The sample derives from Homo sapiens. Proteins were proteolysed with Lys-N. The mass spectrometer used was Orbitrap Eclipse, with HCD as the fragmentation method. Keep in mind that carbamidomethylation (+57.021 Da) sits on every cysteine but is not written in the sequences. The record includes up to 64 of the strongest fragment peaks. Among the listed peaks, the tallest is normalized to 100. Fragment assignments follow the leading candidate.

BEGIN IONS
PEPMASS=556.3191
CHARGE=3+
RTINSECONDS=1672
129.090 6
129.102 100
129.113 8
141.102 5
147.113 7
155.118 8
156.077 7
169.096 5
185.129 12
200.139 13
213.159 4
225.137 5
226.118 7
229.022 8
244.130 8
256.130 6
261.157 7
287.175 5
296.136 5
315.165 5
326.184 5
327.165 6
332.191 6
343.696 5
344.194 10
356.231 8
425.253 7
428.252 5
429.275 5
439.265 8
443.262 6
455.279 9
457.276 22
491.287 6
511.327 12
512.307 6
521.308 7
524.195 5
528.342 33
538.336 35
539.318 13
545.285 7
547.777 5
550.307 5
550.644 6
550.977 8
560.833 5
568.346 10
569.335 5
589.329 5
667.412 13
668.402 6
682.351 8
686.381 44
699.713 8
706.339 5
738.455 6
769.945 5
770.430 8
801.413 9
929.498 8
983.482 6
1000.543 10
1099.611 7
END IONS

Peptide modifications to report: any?
Modifications to report: none.

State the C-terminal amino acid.
Lysine, K.

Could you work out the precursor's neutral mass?
With 1.00728 as the proton mass, (m/z − 1.00728) × 3 = 1665.935 Da.

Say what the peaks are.
129.102  y1-18
147.113  y1
200.139  b2
244.130  y2-17
256.130  int(ASP)
261.157  y2
287.175  b3
315.165  y3-17
327.165  int(ASPA)
332.191  y3
343.696  y7^2
491.287  b10^2
550.307  y11^2
550.644  parent-17^3
550.977  parent-17^3+i
568.346  b6
589.329  y6
667.412  b7
686.381  y7
738.455  b8
769.945  y16^2
801.413  y8
929.498  y9
1000.543  y10
1099.611  y11

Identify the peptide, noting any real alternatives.
KASPALVAKDPGTVANK [secure]